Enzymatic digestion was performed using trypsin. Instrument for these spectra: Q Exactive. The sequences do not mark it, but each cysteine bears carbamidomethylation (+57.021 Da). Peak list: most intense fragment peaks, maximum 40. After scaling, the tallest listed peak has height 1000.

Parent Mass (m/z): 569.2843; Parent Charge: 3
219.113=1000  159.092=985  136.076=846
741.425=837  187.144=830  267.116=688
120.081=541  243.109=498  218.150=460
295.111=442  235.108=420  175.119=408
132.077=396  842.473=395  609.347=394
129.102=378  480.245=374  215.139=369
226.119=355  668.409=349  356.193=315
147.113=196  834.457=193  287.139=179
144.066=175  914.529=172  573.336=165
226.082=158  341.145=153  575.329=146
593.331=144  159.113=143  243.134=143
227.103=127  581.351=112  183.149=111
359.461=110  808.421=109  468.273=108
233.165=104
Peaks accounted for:
mz,ion
147.113,y1 +K
218.150,y2 +A
480.245,y4 +FD
593.331,y5 +I
808.421,y7 +NT
243.109,b2 +NQ
356.193,b3 +L
129.102,y1-H2O
226.082,b2-NH3
341.145,internal NPE
120.081,imm. F
Shortlist:
- NQLTTNPENTIFDAK	99%
Molecular formula: C73H116N20O27
Intensity explained: 24%
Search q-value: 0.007
Order not fixed by the main ion series: N1-Q2, T4-E8, N9-T10, F12-D13